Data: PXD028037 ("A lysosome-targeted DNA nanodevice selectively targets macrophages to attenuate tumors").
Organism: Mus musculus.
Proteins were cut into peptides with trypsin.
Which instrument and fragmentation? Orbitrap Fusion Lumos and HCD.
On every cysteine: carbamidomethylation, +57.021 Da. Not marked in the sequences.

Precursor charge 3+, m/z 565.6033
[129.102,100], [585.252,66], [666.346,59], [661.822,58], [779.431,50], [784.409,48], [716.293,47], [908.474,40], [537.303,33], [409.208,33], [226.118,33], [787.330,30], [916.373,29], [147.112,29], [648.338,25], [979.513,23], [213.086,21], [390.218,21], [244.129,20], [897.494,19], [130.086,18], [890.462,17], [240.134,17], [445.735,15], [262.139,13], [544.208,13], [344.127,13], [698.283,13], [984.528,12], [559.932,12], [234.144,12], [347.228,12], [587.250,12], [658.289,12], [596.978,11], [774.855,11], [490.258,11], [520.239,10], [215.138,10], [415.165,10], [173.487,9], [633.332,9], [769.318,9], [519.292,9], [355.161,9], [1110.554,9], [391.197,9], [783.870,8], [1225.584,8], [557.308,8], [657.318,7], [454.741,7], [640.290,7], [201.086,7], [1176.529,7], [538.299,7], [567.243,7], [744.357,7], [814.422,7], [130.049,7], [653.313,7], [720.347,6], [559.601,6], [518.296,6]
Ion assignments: {"585.252": "b5", "226.118": "b2-H2O", "244.129": "b2", "559.932": "prec-NH3 3+", "774.855": "b14 2+", "355.161": "b3-H2O", "1110.554": "y10", "1225.584": "y11", "567.243": "b5-H2O", "130.049": "y1-NH3", "559.601": "prec-H2O 3+"}
Proposed peptide: DKEPDVLFVGDSM(ox)VQ - very low, 30%; else other - medium, 70%
Precursor neutral mass: 1693.788 Da